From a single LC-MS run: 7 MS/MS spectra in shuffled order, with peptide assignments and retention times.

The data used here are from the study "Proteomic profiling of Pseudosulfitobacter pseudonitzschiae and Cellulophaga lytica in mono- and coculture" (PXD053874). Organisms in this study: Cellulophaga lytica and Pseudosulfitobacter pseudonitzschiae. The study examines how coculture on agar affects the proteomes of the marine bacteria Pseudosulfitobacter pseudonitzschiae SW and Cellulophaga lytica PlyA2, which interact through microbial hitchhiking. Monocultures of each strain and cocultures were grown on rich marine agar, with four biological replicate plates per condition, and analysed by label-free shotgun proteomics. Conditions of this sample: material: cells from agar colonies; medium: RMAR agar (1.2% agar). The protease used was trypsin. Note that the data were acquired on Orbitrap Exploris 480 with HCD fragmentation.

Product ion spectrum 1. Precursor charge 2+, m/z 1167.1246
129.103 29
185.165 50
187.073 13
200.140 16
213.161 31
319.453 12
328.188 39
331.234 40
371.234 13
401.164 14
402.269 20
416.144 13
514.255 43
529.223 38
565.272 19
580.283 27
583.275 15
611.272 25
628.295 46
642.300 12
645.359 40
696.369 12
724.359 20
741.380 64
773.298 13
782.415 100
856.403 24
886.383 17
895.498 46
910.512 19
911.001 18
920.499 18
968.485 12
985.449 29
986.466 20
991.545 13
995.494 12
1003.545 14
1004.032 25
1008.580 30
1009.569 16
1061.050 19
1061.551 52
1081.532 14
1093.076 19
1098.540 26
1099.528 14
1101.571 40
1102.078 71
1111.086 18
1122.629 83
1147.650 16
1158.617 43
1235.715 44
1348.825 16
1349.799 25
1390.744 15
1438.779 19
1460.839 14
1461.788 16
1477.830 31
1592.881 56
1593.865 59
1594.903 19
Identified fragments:
331.234: y3
402.269: y4
645.359: y6
782.415: y7
895.498: y8
1008.580: y9
1122.629: y10
1235.715: y11
1477.830: y13
1592.881: y14
910.512: y16++
1003.545: y18++
1061.050: y19++
213.161: b2
328.188: b3
514.255: b5
628.295: b6
741.380: b7
856.403: b8
985.449: b9
1098.540: b10
1101.571: b20++
991.545: y9-NH3
1460.839: y13-NH3
1102.078: y20-NH3++
611.272: b6-NH3
724.359: b7-NH3
1093.076: b20-NH3++
185.165: a2
1158.617: prec-NH3++
187.073: int(DA)
200.140: int(AK)
416.144: int(DADN)
Possible identities: {"LVDADNIDELINLLHNEAKAI": "99%"}
Retention time: 55.5 min

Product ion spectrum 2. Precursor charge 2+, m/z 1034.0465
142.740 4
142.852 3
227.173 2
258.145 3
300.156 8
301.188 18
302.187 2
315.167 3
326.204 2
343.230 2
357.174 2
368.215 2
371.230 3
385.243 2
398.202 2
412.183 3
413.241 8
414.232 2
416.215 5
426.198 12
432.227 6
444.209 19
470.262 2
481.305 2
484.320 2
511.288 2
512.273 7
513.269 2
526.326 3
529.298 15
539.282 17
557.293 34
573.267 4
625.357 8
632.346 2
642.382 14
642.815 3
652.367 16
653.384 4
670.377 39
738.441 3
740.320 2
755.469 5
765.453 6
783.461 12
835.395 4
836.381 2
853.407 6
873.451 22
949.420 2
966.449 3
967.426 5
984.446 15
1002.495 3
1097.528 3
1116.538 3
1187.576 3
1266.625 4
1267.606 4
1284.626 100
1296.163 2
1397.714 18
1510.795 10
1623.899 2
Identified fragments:
301.188: y3
432.227: y4
632.346: y6
873.451: y9
1002.495: y10
1116.538: y11
1187.576: y12
1284.626: y13
642.815: y13++
1397.714: y14
1510.795: y15
258.145: b3
315.167: b4
444.209: b5
557.293: b6
670.377: b7
783.461: b8
1266.625: y13-H2O
1267.606: y13-NH3
426.198: b5-H2O
539.282: b6-H2O
652.367: b7-H2O
765.453: b8-H2O
416.215: a5
529.298: a6
642.382: a7
755.469: a8
300.156: int(IGE)
412.183: int(PANE)
413.241: int(IGEI)
573.267: int(PGSSIM)
Possible identities: {"SGIGEIIIPANEPGSSIMPGK": "99%"}
Retention time: 35.8 min

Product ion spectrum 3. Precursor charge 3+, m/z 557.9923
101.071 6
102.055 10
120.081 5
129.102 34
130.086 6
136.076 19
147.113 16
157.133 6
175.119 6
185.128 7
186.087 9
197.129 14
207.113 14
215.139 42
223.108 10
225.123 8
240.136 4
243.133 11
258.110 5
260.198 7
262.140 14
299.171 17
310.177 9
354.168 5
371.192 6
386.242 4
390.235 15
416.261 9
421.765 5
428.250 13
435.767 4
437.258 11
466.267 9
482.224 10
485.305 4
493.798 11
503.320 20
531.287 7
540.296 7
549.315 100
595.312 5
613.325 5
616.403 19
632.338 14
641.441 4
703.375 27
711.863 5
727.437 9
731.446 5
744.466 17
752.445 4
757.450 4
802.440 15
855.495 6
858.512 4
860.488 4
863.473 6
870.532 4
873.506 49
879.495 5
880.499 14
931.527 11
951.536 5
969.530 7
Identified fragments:
175.119: y1
416.261: y4
531.287: y5
632.338: y6
703.375: y7
802.440: y8
129.102: b2++
757.450: b6
870.532: b7
435.767: b7++
485.305: b8++
101.071: imm(Q)
Possible identities: {"KKQIQMLVATDVAAR": "99%"}
Retention time: 21.1 min

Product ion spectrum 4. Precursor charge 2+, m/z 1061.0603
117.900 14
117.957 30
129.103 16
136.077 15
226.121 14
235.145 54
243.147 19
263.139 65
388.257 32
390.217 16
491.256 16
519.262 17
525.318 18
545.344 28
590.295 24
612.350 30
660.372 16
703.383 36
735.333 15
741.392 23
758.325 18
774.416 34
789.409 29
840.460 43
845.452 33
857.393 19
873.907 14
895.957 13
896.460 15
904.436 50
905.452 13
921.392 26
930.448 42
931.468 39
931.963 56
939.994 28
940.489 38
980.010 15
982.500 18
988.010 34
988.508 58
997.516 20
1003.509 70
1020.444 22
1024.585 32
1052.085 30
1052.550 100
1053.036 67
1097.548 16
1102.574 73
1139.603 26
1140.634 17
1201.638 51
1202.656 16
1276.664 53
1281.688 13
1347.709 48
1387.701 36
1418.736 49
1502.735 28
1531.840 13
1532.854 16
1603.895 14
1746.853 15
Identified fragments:
388.257: y4
525.318: y5
612.350: y6
741.392: y7
840.460: y8
1024.585: y10
1139.603: y11
1276.664: y12
1347.709: y13
1418.736: y14
1531.840: y15
939.994: y18++
243.147: b2
390.217: b3
519.262: b4
590.295: b5
703.383: b6
774.416: b7
845.452: b8
1097.548: b10
895.957: b17++
931.468: b18++
988.010: b19++
129.103: y1-H2O
226.121: b2-NH3
1052.550: prec-NH3++
896.460: b17++ 13C
931.963: b18++ 13C
940.489: y18++ 13C
988.508: b19++ 13C
1532.854: y15 13C
Possible identities: {"NKFEALAAHDAIVESHGALK": "99%"}
Retention time: 25.3 min

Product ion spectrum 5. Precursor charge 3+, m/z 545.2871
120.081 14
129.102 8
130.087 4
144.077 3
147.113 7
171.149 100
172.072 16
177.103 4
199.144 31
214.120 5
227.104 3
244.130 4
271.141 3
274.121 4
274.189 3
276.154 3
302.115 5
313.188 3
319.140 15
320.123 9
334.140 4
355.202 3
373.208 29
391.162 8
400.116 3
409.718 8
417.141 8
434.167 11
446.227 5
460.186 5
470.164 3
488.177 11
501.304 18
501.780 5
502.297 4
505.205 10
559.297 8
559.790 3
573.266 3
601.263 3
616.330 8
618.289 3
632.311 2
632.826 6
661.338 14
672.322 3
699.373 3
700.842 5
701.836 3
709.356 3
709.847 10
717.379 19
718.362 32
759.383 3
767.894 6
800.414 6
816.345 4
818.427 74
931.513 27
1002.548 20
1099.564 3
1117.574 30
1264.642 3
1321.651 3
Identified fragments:
147.113: y1
276.154: y2
373.208: y3
501.304: y4
616.330: y5
717.379: y6
818.427: y7
409.718: y7++
931.513: y8
1002.548: y9
501.780: y9++
1117.574: y10
559.297: y10++
1264.642: y11
632.826: y11++
661.338: y12++
718.362: y13++
767.894: y14++
199.144: b2
313.188: b3
632.311: b6
129.102: y1-H2O
130.087: y1-NH3
355.202: y3-H2O
699.373: y6-H2O
800.414: y7-H2O
1099.564: y10-H2O
709.356: y13-H2O++
709.847: y13-NH3++
759.383: y14-NH3++
171.149: a2
144.077: int(NG-CO)
172.072: int(NG)
214.120: int(VN)
227.104: int(PE)
244.130: int(DK)
271.141: int(VNG)
319.140: int(NGF)
320.123: int(GFD)
334.140: int(FDA)
391.162: int(GFDA)
434.167: int(NGFD)
446.227: int(TTDK)
120.081: imm(F)
Possible identities: {"VVNGFDAITTDKPEK": "99%"}
Retention time: 22.7 min

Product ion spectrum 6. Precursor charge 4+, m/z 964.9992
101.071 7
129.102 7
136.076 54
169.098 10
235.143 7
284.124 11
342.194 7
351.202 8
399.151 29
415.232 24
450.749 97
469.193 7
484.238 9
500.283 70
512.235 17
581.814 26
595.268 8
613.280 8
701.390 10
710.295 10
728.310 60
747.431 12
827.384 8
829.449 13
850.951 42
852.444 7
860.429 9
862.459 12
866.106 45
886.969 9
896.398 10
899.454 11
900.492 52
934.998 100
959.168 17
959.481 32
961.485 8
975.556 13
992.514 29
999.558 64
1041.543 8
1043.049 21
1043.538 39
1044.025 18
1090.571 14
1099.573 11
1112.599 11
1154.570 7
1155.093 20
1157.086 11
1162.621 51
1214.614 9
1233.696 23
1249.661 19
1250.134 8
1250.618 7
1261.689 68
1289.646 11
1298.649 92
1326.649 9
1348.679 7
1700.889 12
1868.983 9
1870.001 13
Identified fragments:
747.431: y7
862.459: y8
975.556: y9
1112.599: y10
1700.889: y16
850.951: y16++
1868.983: y18
934.998: y18++
992.514: y19++
1043.049: y20++
1099.573: y21++
1157.086: y22++
1214.614: y23++
1250.134: y24++
1298.649: y25++
866.106: y25+++
701.390: b7
351.202: b7++
829.449: b8
415.232: b8++
900.492: b9
450.749: b9++
999.558: b10
500.283: b10++
1162.621: b11
581.814: b11++
1261.689: b12
886.969: b17++
1043.538: b20++
961.485: b28+++
1090.571: y21-H2O++
1289.646: y25-H2O++
342.194: b7-H2O++
1154.570: b23-NH3++
1233.696: a12
169.098: int(PA)
284.124: int(PAD)
399.151: int(PADD)
512.235: int(PADDL)
613.280: int(PADDLT)
101.071: imm(Q)
136.076: imm(Y)
1870.001: y18 13C
Possible identities: {"RGSITSVQAVYVPADDLTDPAPATTFAHLDATTVLSR": "99%"}
Retention time: 38.5 min

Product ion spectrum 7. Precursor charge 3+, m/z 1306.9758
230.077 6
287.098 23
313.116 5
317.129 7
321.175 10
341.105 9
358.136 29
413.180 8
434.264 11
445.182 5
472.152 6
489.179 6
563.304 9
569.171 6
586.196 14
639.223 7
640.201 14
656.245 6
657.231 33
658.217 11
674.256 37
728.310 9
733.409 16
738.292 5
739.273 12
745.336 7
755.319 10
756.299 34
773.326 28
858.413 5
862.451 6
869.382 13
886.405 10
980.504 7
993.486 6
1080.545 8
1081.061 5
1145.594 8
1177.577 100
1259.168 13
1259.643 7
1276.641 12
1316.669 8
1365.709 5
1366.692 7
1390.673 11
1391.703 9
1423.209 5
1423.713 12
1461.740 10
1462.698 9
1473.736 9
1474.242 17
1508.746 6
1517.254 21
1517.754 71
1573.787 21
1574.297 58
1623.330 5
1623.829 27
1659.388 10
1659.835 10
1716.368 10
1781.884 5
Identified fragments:
321.175: y3
434.264: y4
563.304: y5
733.409: y7
862.451: y8
993.486: y9
1177.577: y11
1276.641: y12
1390.673: y13
1461.740: y14
980.504: y18++
1365.709: y25++
1423.209: y26++
1473.736: y27++
1517.254: y28++
1573.787: y29++
1623.330: y30++
230.077: b2
287.098: b3
358.136: b4
489.179: b5
674.256: b7
773.326: b8
886.405: b9
1508.746: y28-NH3++
341.105: b4-NH3
472.152: b5-NH3
586.196: b6-NH3
656.245: b7-H2O
657.231: b7-NH3
755.319: b8-H2O
756.299: b8-NH3
869.382: b9-NH3
858.413: a9
317.129: int(AMN)
1423.713: y26++ 13C
1474.242: y27++ 13C
1517.754: y28++ 13C
1574.297: y29++ 13C
Possible identities: {"DNGAMNAVISTDVDNIESLKEQLANVPSMEGLELSSK": "99%"}
Retention time: 52.1 min